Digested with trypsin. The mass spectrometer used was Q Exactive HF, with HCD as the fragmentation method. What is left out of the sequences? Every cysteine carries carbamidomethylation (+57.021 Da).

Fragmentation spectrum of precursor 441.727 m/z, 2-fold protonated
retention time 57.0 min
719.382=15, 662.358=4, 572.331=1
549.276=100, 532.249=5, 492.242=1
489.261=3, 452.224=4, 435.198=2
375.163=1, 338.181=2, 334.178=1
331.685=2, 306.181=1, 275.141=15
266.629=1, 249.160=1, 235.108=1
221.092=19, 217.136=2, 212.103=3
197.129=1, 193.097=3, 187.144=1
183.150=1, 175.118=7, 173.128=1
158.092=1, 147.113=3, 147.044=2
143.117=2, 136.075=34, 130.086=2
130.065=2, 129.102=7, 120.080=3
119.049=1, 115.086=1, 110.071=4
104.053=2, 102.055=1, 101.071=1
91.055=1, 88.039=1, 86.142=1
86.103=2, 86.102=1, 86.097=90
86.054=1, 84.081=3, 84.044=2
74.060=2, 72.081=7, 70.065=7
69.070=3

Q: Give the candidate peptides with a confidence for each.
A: YGIPNYR
How sure: near certain

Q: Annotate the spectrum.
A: 175.118: y(1), 338.181: y(2), 452.224: y(3), 549.276: y(4), 275.141: y(4)²⁺, 662.358: y(5), 331.685: y(5)²⁺, 719.382: y(6), 221.092: b(2), 334.178: b(3), 158.092: y(1)-NH3, 435.198: y(3)-NH3, 532.249: y(4)-NH3, 266.629: y(4)-NH3²⁺, 193.097: a(2), 306.181: a(3), 212.103: int PN, 375.163: int PNY, 70.065: imm(P), 86.097: imm(L/I), 136.075: imm(Y)

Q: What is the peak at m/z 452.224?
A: That's y(3) at m/z 452.224, in other words the last 3 residues (NYR), charge 1+.

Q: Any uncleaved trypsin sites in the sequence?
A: No site was missed.

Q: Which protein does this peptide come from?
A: NAD(P)-binding protein (JAZ07_22905, A0A9E4N7X0, Candidatus Thiodiazotropha), residues 186 to 192; it is shared, with other genes numbering 2.

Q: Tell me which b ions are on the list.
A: b2 and b3.